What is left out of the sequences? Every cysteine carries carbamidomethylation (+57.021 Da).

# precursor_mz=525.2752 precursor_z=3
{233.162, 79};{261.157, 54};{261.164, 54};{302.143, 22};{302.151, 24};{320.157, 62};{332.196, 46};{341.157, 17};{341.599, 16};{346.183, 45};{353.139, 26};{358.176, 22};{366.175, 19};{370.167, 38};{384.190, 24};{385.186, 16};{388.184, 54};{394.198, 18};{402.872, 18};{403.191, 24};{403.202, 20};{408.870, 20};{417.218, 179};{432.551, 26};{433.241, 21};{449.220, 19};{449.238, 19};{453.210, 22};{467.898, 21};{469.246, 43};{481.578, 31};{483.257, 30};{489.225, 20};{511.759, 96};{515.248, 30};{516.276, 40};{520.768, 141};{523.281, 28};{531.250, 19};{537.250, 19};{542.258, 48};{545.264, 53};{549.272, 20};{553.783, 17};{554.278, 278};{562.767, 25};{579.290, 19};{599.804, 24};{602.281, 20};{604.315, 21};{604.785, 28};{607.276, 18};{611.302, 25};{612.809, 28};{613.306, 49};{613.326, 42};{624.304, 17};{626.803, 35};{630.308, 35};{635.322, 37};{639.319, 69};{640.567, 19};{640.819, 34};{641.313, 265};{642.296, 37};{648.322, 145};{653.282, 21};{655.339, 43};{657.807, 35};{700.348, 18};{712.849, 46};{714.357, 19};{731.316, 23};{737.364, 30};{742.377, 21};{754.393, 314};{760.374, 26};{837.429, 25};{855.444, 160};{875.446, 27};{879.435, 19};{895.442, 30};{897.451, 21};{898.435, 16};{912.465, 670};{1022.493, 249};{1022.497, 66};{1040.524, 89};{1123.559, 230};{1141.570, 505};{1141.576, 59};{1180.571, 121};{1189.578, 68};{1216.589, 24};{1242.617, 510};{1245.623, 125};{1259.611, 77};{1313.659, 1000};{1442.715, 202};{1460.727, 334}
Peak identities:
ion	m/z
y3	346.183
y4	417.218
y5	554.278
y6	641.313
y7	754.393
y8	855.444
y9	912.465
y10	1040.524
y10 2+	520.768
y11	1141.570
y12	1242.617
y13	1313.659
y14	1460.727
b2	261.157
b3	332.196
b4	433.241
b11 2+	579.290
b14 2+	700.348
y5-NH3	537.250
y7-NH3	737.364
y8-H2O	837.429
y9-NH3	895.442
y10-H2O	1022.497
y10-H2O 2+	511.759
y11-H2O	1123.559
y11-NH3 2+	562.767
y12-H2O 2+	612.809
y12-NH3 2+	613.306
y13-H2O 2+	648.322
y14-H2O	1442.715
b5-H2O	516.276
a2	233.162
int TTQG	388.184
Proposed sequence: IFATTQGTLSHANGR
ID confidence: high
Mods: none
Chemical formula: C67H108N22O22
Calculated mass: 1572.8009 Da
Intensity explained: 71%
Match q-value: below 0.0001
Protein match: TonB-linked outer membrane protein, SusC/RagA family (SAMN05444388_10228, A0A1M5IBV6)
Measured neutral mass: 1572.804 Da

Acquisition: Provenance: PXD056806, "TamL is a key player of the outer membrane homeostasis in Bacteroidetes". Source species: Flavobacterium johnsoniae. Experimental condition: medium: CYE medium. Protein cleavage by trypsin. The mass spectrometer used for acquisition was timsTOF Pro.